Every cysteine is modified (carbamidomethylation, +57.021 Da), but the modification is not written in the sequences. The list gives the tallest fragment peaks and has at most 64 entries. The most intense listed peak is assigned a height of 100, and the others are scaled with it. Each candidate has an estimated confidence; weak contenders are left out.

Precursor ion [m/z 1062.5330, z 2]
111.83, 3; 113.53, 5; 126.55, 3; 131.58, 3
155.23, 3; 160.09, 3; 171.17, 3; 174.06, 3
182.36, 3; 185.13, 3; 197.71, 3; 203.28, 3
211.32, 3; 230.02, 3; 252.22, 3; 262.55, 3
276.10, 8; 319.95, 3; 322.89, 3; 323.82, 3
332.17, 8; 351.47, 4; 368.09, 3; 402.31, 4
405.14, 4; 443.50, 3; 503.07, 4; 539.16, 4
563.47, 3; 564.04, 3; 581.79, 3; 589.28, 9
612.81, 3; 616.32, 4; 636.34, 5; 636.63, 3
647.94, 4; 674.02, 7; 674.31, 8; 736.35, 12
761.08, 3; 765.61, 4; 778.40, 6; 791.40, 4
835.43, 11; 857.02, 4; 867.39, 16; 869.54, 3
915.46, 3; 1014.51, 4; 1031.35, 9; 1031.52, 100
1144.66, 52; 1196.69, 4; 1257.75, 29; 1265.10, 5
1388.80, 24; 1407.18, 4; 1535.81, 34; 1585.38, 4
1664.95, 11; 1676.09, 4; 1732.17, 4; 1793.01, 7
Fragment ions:
778.40 → y7
835.43 → y8 +G
1031.52 → y10 +PV
1535.81 → y14
185.13 → b2 +LA
332.17 → b3 +M[Oxidation]
589.28 → b5 +QE
736.35 → b6 +F
867.39 → b7 +M
1014.51 → y10-NH3
Peptide: LAM[Oxidation]QEFMILPVGAANFREA (very likely, 90%)
Modified residues: oxidation on M3; Chemical formula: C95H150N24O27S2; Calculated monoisotopic mass: 2123.0544 Da; Precursor error: -1.4 ppm; Source protein: Alpha-enolase (ENO1, P06733); Organism: Homo sapiens

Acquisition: The specimen is from Homo sapiens. The data were collected using HCD fragmentation.